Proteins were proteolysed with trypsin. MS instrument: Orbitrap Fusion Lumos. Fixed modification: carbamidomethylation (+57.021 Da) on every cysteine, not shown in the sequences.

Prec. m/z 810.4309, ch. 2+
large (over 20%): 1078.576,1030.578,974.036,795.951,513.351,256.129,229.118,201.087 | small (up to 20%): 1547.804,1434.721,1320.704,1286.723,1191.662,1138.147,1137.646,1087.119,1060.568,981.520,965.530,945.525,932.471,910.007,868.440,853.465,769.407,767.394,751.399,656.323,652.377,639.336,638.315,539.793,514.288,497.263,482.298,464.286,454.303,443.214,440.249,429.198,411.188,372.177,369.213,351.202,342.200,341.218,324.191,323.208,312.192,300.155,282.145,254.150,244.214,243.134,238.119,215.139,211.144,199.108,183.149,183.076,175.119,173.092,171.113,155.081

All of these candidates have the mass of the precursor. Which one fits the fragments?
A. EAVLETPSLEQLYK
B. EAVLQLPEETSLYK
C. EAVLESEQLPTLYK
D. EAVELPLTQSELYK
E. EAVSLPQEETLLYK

The answer is D. Matches (b and y ions) = 5 for A, 3 for B, 5 for C, 12 for D and 3 for E.

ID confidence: near certain
Labelled peaks: 173.092 (a2) | 183.076 (b2-18) | 201.087 (b2) | 282.145 (b3-18) | 300.155 (b3) | 312.192 (internal-PLT) | 324.191 (internal-VEL-18) | 342.200 (internal-VEL) | 411.188 (b4-18) | 429.198 (b4) | 440.249 (internal-PLTQ) | 539.793 (y9(2+)) | 639.336 (b6) | 656.323 (internal-PLTQSE) | 767.394 (y6) | 853.465 (b8) | 868.440 (y7) | 981.520 (b9) | 1060.568 (y9-18) | 1078.576 (y9) | 1191.662 (y10) | 1320.704 (y11)
Probably mixed in: GPTLIGALDSVTPPERPVDKPLR, charge 3, m/z 810.12; its peaks: 155.081 (b2) | 175.119 (y1) | 256.129 (b3) | 369.213 (b4) | 482.298 (b5) | 513.351 (y4)